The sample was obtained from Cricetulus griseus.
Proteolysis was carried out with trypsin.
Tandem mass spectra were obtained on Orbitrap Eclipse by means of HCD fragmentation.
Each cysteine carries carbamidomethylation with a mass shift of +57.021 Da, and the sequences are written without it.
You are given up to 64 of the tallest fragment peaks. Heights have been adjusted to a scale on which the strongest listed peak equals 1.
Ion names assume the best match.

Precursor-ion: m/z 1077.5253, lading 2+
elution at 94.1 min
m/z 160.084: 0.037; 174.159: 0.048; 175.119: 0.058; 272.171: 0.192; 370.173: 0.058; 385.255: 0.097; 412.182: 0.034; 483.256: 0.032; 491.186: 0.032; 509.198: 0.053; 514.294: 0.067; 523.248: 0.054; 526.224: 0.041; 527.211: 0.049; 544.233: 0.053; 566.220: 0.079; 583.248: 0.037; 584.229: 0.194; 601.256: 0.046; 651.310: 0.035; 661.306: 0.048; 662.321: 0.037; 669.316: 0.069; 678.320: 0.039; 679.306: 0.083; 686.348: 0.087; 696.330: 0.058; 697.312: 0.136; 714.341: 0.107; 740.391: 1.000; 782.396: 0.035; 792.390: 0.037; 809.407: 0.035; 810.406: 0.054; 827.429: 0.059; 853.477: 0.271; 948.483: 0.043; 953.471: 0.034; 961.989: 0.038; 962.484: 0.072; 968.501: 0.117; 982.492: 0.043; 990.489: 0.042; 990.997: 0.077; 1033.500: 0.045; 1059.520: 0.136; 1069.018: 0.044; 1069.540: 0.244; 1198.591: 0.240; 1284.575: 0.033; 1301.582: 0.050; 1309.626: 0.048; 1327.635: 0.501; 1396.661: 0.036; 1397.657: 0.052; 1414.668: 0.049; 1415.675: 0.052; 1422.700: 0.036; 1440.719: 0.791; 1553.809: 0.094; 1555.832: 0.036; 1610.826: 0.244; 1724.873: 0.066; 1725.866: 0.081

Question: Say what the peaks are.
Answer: 175.119: y1, 272.171: y2, 385.255: y3, 514.294: y4, 740.391: y6, 853.477: y7, 968.501: y8, 1069.540: y9, 1198.591: y10, 1327.635: y11, 1440.719: y12, 1553.809: y13, 1610.826: y14, 1724.873: y15, 961.989: y17++, 990.489: y18++, 544.233: b6, 601.256: b7, 714.341: b8, 827.429: b9, 1301.582: b13, 1414.668: b14, 1309.626: y11-H2O, 1422.700: y12-H2O, 953.471: y17-NH3++, 412.182: b5-H2O, 526.224: b6-H2O, 527.211: b6-NH3, 583.248: b7-H2O, 584.229: b7-NH3, 696.330: b8-H2O, 697.312: b8-NH3, 809.407: b9-H2O, 810.406: b9-NH3, 1396.661: b14-H2O, 686.348: a8, 1069.018: parent-NH3++, 370.173: GPTN internal, 483.256: PTNGI internal, 962.484: y17++ iso1, 990.997: y18++ iso1, 1397.657: b14-H2O iso1, 1415.675: b14 iso1, 1725.866: y15 iso1

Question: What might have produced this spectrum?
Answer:
  SSGPTNGIIEETDIPEELPR (confidence 99%)

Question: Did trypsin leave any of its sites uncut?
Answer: No missed sites.

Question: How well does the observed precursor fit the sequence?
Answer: A theoretical m/z of 1077.5317 puts the error at -5.9 ppm.

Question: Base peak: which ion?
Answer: For m/z 740.391, the assignment is y6: the last 6 residues (PEELPR), charge 1+.